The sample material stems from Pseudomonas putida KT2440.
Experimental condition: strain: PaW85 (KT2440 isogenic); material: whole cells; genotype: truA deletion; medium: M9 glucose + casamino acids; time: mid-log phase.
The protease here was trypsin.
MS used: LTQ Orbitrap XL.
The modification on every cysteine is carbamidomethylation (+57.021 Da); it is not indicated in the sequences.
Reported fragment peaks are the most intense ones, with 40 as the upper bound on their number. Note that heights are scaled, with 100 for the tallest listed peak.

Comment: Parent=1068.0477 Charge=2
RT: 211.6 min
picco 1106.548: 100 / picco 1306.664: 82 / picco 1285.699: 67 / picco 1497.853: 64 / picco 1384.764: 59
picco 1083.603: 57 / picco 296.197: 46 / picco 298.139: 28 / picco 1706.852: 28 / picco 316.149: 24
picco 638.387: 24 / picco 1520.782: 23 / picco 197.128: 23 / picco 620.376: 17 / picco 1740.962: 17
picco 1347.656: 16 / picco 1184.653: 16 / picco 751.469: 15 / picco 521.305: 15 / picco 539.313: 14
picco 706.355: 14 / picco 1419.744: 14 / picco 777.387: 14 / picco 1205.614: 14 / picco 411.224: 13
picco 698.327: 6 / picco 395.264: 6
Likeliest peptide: DVTIGETITVSELANQMSVK - 90%
Mods: none
Elemental formula: C90H155N23O34S
Calculated mass: 2134.0828 Da
Error: -0.9 ppm
Bond coverage: 9 of 19
Taxon: Pseudomonas putida
Residues whose order the peaks leave open: D1-T3, G5-E6, S11-L13, N15-K20
Peak annotations:
b3-H2O: 298.139
b3: 316.149
b4-H2O: 411.224
b7-H2O: 698.327
y6: 706.355
y7: 777.387
y10: 1106.548
y11: 1205.614
y12: 1306.664
y13: 1419.744
y14: 1520.782
y16: 1706.852